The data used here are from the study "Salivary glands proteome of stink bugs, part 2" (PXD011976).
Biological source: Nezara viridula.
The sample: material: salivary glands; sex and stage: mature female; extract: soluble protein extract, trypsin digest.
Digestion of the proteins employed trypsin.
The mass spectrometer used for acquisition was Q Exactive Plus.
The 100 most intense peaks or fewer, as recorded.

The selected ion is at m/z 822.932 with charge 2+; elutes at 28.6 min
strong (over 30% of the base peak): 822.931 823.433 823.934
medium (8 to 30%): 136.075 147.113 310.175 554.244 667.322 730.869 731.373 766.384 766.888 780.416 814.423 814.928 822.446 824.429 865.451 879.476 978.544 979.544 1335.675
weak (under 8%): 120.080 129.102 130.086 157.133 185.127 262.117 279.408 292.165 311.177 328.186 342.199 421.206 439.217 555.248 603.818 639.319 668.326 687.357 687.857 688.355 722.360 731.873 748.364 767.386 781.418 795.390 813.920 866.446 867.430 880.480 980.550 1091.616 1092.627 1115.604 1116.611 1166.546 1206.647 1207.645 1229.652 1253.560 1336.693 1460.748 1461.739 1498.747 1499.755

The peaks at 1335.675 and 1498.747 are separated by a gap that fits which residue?
Subtraction gives 163.072, which matches the residue mass of tyrosine (Y) (163.063).

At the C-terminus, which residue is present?
K (lysine).

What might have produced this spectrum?
IASGSNHVVLLDEYK (0.99)

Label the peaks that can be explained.
| m/z | ion |
|---|---|
| 147.113 | y1 |
| 310.175 | y2 |
| 439.217 | y3 |
| 554.244 | y4 |
| 780.416 | y6 |
| 879.476 | y7 |
| 1115.604 | y9 |
| 1229.652 | y10 |
| 687.357 | y12(2+) |
| 1460.748 | y13 |
| 730.869 | y13(2+) |
| 185.127 | b2 |
| 667.322 | b7 |
| 766.384 | b8 |
| 865.451 | b9 |
| 978.544 | b10 |
| 1091.616 | b11 |
| 1206.647 | b12 |
| 603.818 | b12(2+) |
| 1335.675 | b13 |
| 1498.747 | b14 |
| 129.102 | y1-H2O |
| 130.086 | y1-NH3 |
| 292.165 | y2-H2O |
| 421.206 | y3-H2O |
| 722.360 | y13-NH3(2+) |
| 748.364 | b8-H2O |
| 157.133 | a2 |
| 639.319 | a7 |
| 813.920 | p-H2O(2+) |
| 814.423 | p-NH3(2+) |
| 822.931 | p(2+) |
| 342.199 | internal LLD |
| 136.075 | Y immonium |
| 311.177 | y2 isotope |
| 555.248 | y4 isotope |
| 668.326 | b7 isotope |
| 687.857 | y12(2+) isotope |
| 688.355 | y12(2+) 2nd isotope |
| 731.373 | y13(2+) isotope |
| 731.873 | y13(2+) 2nd isotope |
| 767.386 | b8 isotope |
| 781.418 | y6 isotope |
| 814.928 | p-NH3(2+) isotope |
| 823.433 | p(2+) isotope |
| 823.934 | p(2+) 2nd isotope |
| 824.429 | p(2+) 3rd isotope |
| 880.480 | y7 isotope |
| 979.544 | b10 isotope |
| 980.550 | b10 2nd isotope |
| 1092.627 | b11 isotope |
| 1116.611 | y9 isotope |
| 1207.645 | b12 isotope |
| 1461.739 | y13 isotope |
| 1499.755 | b14 isotope |

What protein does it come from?
RCC1-like domain-containing protein (NEZAVI_LOCUS6676, A0A9P0H7A1), residues 181 to 195.

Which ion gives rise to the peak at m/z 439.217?
m/z 439.217: y3, the last 3 residues (EYK), charge 1+.

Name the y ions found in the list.
y1, y2, y3, y4, y6, y7, y9, y10, y12 and y13.